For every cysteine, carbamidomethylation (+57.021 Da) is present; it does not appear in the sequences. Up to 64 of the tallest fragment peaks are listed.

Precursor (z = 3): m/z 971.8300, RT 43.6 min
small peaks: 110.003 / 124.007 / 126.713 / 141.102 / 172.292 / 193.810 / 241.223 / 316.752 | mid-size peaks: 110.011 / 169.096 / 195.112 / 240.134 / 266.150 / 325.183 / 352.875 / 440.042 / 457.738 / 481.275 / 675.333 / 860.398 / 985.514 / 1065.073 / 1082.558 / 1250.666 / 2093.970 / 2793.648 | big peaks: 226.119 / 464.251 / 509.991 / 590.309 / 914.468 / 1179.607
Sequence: IGNPVPYNEGLGQPQVAPPAPAASPAASSR (toss-up, 60%)
Precursor neutral mass: 2912.468 Da
Identified fragments:
- 141.10: internal AP-CO
- 169.10: internal AP
- 195.11: internal PP
- 226.12: internal QP
- 240.13: internal APA
- 266.15: internal APP
- 457.74: y10++
- 464.25: b5-NH3
- 481.28: b5
- 590.31: y13++
- 675.33: y7
- 914.47: y10
- 985.51: y11
- 1082.56: y12
- 1179.61: y13
- 1250.67: y14

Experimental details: Sample from Homo sapiens. MS2 fragmentation method: HCD.